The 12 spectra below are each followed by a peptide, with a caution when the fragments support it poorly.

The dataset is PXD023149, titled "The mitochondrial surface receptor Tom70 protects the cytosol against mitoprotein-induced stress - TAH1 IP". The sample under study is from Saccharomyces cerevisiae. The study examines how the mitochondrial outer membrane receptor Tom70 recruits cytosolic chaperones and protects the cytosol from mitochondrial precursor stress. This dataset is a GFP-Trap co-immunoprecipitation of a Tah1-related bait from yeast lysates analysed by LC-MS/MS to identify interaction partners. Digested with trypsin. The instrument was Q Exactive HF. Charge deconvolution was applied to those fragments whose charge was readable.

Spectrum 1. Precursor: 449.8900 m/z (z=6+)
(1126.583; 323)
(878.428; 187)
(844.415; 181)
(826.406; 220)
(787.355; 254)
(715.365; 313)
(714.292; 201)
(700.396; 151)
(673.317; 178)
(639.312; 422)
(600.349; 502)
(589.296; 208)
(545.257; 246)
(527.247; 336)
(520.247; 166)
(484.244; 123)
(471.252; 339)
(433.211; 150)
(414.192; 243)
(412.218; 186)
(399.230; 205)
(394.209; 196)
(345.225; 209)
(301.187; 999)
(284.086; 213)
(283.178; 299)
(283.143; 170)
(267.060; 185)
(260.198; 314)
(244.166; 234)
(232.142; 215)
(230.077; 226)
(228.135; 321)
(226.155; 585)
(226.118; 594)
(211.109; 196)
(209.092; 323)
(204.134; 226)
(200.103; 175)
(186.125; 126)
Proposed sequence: LNDAQAPKEEDN(+0.98)NKPGKEDGNKPGK
Estimated probability: 0.35
Could also be: LNDAQAPKEEDNN(+0.98)KPGKEDGNKPGK 0.35; LNDAQAPKEEDNNKPGKEDGNKPGK at M+1 0.15; LNDAQ(+0.98)APKEEDNNKPGKEDGNKPGK 0.05
Fragment annotation (top candidate): y2 at 204.134, y3 at 301.187, y6 at 600.349, y7 at 715.365, y8 at 844.415, y11 at 1126.583, b2 at 228.135, b4 at 414.192, b9^2 at 484.244, y2-H2O at 186.125, y3-H2O at 283.178, y8-H2O at 826.406, b2-NH3 at 211.109, internal-PGKE at 412.218, internal-PGKED at 527.247, internal-PKEEDN(+0.98) at 714.292

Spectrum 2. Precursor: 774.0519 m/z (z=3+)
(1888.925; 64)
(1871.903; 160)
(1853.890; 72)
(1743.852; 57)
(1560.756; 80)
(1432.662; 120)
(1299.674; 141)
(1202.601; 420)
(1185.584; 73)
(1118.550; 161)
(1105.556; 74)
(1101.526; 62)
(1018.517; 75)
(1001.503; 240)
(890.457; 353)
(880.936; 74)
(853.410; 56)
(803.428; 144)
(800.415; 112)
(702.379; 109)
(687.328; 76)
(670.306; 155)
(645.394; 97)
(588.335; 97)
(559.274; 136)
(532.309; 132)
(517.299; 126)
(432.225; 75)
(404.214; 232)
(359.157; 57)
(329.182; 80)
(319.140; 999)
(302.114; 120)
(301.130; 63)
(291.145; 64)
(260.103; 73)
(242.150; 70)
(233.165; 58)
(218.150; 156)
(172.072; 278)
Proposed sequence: NGFIQSLKDDPSQSTNALGEAK
Estimated probability: 0.75
Could also be: none close
Fragment annotation: y2 at 218.150, y4 at 404.214, y5 at 517.299, y6 at 588.335, y7 at 702.379, y8 at 803.428, y9 at 890.457, y10 at 1018.517, y11 at 1105.556, y12 at 1202.601, y14 at 1432.662, y15 at 1560.756, y17^2 at 880.936, y18 at 1888.925, y19^2 at 1001.503, b2 at 172.072, b3 at 319.140, b4 at 432.225, b10 at 1118.550, y3-H2O at 329.182, y12-NH3 at 1185.584, y17-NH3 at 1743.852, y18-NH3 at 1871.903, b3-H2O at 301.130, b3-NH3 at 302.114, b10-NH3 at 1101.526, a3 at 291.145, internal-IQ at 242.150, internal-KDD at 359.157

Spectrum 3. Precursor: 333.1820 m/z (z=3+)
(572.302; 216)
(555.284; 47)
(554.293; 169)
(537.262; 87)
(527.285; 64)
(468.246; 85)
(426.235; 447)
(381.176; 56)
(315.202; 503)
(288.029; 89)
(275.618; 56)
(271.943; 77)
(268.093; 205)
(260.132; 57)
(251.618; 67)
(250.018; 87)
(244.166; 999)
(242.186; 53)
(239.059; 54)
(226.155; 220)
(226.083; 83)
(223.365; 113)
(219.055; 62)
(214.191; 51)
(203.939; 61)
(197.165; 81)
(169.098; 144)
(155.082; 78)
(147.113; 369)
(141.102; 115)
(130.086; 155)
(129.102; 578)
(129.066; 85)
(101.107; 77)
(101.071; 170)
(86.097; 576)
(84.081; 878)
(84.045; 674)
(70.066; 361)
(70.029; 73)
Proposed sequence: KLNESQ(-17.03)APK
Estimated probability: 0.60
Could also be: KLN(-17.03)ESQAPK 0.15
Fragment annotation (top candidate): y1 at 147.113, y2 at 244.166, y3 at 315.202, y4 at 426.235, b2 at 242.186, b5 at 572.302, y1-H2O at 129.102, y1-NH3 at 130.086, y2-H2O at 226.155, b4-NH3 at 468.246, b5-H2O at 554.293, a1 at 101.107, a2 at 214.191, internal-AP-CO at 141.102, internal-AP at 169.098, P immonium at 70.066, E-H2O immonium at 84.045, K-NH3 immonium at 84.081, L/I immonium at 86.097

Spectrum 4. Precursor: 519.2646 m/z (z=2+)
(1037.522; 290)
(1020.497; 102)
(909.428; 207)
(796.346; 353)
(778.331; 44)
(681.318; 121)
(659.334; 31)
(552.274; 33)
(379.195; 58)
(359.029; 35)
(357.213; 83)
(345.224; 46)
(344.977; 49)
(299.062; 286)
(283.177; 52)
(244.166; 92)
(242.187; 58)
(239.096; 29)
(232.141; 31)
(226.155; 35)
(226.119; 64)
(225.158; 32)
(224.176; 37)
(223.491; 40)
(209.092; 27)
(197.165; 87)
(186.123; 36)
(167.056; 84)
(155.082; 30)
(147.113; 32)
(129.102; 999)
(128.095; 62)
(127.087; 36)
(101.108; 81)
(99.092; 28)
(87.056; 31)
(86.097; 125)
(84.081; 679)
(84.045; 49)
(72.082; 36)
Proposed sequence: KIDGDDKPK with a sodium ion in place of a proton (+21.982 Da) (unlocalised)
Estimated probability: 0.75
Could also be: none close
Fragment annotation: y1 at 147.113, y2 at 244.166, y6 at 681.318, y7 at 796.346, y8 at 909.428, b2 at 242.187, b3 at 357.213, y1-H2O at 129.102, y2-H2O at 226.155, y7-H2O at 778.331, b2-H2O at 224.176, b2-NH3 at 225.158, a1 at 101.108, precursor at 1037.522, K-NH3 immonium at 84.081, L/I immonium at 86.097

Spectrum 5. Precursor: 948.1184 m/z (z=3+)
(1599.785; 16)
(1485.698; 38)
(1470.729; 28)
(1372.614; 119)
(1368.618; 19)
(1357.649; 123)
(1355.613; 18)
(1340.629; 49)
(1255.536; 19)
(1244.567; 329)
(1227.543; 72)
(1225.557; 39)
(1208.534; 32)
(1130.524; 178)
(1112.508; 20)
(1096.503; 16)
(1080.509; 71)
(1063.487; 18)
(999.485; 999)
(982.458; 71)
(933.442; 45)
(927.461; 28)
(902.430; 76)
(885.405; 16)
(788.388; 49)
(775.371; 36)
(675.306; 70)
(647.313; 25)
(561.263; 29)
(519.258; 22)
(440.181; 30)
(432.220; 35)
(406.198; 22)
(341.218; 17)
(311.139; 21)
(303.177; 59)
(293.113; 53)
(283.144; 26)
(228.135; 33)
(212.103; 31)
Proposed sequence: unidentified

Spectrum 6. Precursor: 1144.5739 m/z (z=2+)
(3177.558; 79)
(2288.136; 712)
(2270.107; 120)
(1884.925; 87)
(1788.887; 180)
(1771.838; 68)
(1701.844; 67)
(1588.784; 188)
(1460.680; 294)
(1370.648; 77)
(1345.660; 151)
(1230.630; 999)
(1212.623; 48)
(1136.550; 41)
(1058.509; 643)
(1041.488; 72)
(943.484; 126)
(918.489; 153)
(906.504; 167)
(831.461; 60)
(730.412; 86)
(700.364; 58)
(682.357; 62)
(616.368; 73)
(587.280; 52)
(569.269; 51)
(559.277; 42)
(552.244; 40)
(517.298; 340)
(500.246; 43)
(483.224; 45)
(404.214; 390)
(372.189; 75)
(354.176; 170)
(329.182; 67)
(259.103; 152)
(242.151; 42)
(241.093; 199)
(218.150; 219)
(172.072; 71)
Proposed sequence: NGSIQSLKDDPSQSTNVLGEAK
Estimated probability: 0.75
Could also be: none close
Fragment annotation: y2 at 218.150, y4 at 404.214, y5 at 517.298, y6 at 616.368, y7 at 730.412, y8 at 831.461, y9 at 918.489, y12 at 1230.630, y13 at 1345.660, y14 at 1460.680, y15 at 1588.784, y16 at 1701.844, y17 at 1788.887, b2 at 172.072, b3 at 259.103, b4 at 372.189, b5 at 500.246, b6 at 587.280, b7 at 700.364, b9 at 943.484, b10 at 1058.509, b13 at 1370.648, b17 at 1771.838, b18 at 1884.925, y3-H2O at 329.182, y12-H2O at 1212.623, b3-H2O at 241.093, b4-H2O at 354.176, b5-NH3 at 483.224, b6-H2O at 569.269, b7-H2O at 682.357, b10-NH3 at 1041.488, precursor at 2288.136, internal-IQ at 242.151

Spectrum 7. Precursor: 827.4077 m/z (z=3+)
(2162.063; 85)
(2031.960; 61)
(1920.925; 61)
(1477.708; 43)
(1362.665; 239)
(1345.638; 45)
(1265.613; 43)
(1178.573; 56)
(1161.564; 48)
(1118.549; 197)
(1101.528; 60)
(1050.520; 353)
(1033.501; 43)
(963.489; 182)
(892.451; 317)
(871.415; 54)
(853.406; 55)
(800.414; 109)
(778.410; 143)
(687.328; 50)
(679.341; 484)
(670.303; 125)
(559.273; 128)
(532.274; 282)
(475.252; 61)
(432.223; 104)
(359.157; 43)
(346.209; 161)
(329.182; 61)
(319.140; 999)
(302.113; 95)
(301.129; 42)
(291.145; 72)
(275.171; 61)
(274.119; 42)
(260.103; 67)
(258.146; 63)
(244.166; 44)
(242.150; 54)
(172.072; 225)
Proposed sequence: NGFIQSLKDDPSQSANVFGEAQK
Estimated probability: 0.75
Could also be: none close
Fragment annotation: y2 at 275.171, y3 at 346.209, y4 at 475.252, y5 at 532.274, y6 at 679.341, y7 at 778.410, y8 at 892.451, y9 at 963.489, y10 at 1050.520, y11 at 1178.573, y12 at 1265.613, y13 at 1362.665, y18 at 1920.925, y20 at 2162.063, b2 at 172.072, b3 at 319.140, b4 at 432.223, b10 at 1118.549, y2-NH3 at 258.146, y3-NH3 at 329.182, y10-NH3 at 1033.501, y11-NH3 at 1161.564, y13-NH3 at 1345.638, y19-NH3 at 2031.960, b3-H2O at 301.129, b3-NH3 at 302.113, b10-NH3 at 1101.528, a3 at 291.145, internal-IQ at 242.150, internal-KDD at 359.157

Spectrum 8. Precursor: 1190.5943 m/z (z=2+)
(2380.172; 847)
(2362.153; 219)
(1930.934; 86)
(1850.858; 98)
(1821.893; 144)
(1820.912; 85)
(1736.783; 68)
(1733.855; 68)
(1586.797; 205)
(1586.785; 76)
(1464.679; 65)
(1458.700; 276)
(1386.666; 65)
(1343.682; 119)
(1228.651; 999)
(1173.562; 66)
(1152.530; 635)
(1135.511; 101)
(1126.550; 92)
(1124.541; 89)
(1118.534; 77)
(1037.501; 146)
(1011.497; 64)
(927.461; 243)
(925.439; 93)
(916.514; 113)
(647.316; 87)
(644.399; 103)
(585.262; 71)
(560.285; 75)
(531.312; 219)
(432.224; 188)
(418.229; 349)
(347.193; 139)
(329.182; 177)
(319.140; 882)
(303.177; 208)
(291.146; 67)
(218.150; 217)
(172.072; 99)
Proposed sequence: NGFIQSFKDDPSQSANLLAEAK
Estimated probability: 0.75
Could also be: none close
Fragment annotation: y2 at 218.150, y3 at 347.193, y4 at 418.229, y5 at 531.312, y6 at 644.399, y9 at 916.514, y12 at 1228.651, y13 at 1343.682, y14 at 1458.700, y15 at 1586.797, y16 at 1733.855, y17 at 1820.912, b2 at 172.072, b3 at 319.140, b4 at 432.224, b5 at 560.285, b6 at 647.316, b9 at 1037.501, b10 at 1152.530, b13 at 1464.679, b16 at 1736.783, b17^2 at 925.439, y3-H2O at 329.182, y18-H2O at 1930.934, b10-NH3 at 1135.511, a3 at 291.146, a10 at 1124.541, precursor at 2380.172, internal-PSQSAN at 585.262

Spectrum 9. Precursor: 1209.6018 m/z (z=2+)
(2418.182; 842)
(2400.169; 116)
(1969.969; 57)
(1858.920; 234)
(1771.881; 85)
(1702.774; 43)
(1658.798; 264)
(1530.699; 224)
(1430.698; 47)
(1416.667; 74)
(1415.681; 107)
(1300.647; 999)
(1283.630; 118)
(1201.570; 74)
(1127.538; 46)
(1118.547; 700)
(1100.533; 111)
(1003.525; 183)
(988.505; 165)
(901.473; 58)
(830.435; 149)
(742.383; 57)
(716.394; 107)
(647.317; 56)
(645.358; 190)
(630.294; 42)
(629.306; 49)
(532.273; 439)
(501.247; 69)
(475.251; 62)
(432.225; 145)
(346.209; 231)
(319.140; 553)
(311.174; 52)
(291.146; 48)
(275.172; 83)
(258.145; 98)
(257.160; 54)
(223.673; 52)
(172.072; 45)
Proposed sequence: NGFIQSLKDDPSQSANALGEAQK
Estimated probability: 0.75
Could also be: none close
Fragment annotation: y2 at 275.172, y3 at 346.209, y4 at 475.251, y5 at 532.273, y6 at 645.358, y7 at 716.394, y8 at 830.435, y9 at 901.473, y10 at 988.505, y13 at 1300.647, y14 at 1415.681, y15 at 1530.699, y16 at 1658.798, y17 at 1771.881, y18 at 1858.920, b2 at 172.072, b3 at 319.140, b4 at 432.225, b6 at 647.317, b9 at 1003.525, b10 at 1118.547, b13 at 1430.698, y2-H2O at 257.160, y2-NH3 at 258.145, y13-NH3 at 1283.630, y19-NH3 at 1969.969, b6-H2O at 629.306, b6-NH3 at 630.294, b7-H2O at 742.383, b10-H2O at 1100.533, b22-H2O^2 at 1127.538, a3 at 291.146, precursor at 2418.182

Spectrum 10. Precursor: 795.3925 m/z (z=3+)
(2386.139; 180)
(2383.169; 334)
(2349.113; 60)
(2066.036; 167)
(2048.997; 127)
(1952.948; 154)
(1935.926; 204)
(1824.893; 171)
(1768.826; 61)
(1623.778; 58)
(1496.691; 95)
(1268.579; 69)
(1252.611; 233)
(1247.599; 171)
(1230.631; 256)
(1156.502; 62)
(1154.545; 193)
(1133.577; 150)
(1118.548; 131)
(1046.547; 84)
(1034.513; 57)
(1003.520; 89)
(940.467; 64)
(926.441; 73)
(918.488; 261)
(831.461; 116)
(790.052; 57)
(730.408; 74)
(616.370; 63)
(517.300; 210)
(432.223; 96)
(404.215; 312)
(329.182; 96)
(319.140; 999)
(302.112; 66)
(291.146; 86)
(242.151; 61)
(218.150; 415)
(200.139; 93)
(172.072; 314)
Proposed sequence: NGFIQSLKDDPSQSANLLAEAK with a potassium ion in place of a proton (+37.956 Da); the site is not settled
Estimated probability: 0.40
Could also be: none close
Fragment annotation: y2 at 218.150, y14 at 1496.691, y17 at 1824.893, y18 at 1952.948, y19 at 2066.036, b2 at 172.072, b3 at 319.140, b4 at 432.223, b9 at 1003.520, b10 at 1156.502, y2-H2O at 200.139, y3-H2O at 329.182, y18-NH3 at 1935.926, y19-NH3 at 2048.997, b3-NH3 at 302.112, a3 at 291.146, internal-IQ at 242.151

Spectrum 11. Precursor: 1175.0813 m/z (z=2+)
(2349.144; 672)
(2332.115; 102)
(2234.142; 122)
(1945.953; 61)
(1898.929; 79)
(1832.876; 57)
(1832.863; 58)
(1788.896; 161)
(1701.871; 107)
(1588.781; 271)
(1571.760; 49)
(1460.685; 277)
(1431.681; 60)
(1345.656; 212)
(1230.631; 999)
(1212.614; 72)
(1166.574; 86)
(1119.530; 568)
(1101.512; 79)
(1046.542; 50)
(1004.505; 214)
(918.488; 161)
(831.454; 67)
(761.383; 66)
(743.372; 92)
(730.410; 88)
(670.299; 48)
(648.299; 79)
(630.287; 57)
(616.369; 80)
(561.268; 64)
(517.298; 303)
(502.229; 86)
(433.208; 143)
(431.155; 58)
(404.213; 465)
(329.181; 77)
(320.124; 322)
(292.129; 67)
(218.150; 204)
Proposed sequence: N(+0.98)GFIQSLKDDPSQSTNVLGEAK
Estimated probability: 0.98
Could also be: none close
Residues the ladder does not order: G2-F3, P11-S12, G19-E20, A21-K22
Fragment annotation: y2 at 218.150, y4 at 404.213, y5 at 517.298, y6 at 616.369, y7 at 730.410, y8 at 831.454, y9 at 918.488, y10 at 1046.542, y12 at 1230.631, y13 at 1345.656, y14 at 1460.685, y15 at 1588.781, y16 at 1701.871, y17 at 1788.896, y21 at 2234.142, b3 at 320.124, b4 at 433.208, b5 at 561.268, b6 at 648.299, b7 at 761.383, b9 at 1004.505, b10 at 1119.530, b13 at 1431.681, b17 at 1832.863, b18 at 1945.953, y3-H2O at 329.181, y12-H2O at 1212.614, y15-NH3 at 1571.760, y18-H2O at 1898.929, b6-H2O at 630.287, b7-H2O at 743.372, b10-H2O at 1101.512, a3 at 292.129, precursor-NH3^2 at 1166.574, precursor at 2349.144

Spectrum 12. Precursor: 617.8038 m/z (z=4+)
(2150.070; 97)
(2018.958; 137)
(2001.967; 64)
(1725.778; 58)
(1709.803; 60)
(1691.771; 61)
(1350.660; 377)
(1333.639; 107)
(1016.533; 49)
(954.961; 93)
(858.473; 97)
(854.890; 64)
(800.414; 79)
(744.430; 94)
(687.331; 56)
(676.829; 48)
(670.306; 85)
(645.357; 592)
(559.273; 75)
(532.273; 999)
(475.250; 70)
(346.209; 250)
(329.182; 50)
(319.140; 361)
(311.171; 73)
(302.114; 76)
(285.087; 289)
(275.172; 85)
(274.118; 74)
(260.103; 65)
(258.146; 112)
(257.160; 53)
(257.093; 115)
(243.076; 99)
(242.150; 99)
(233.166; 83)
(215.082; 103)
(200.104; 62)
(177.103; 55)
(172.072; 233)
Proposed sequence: unassigned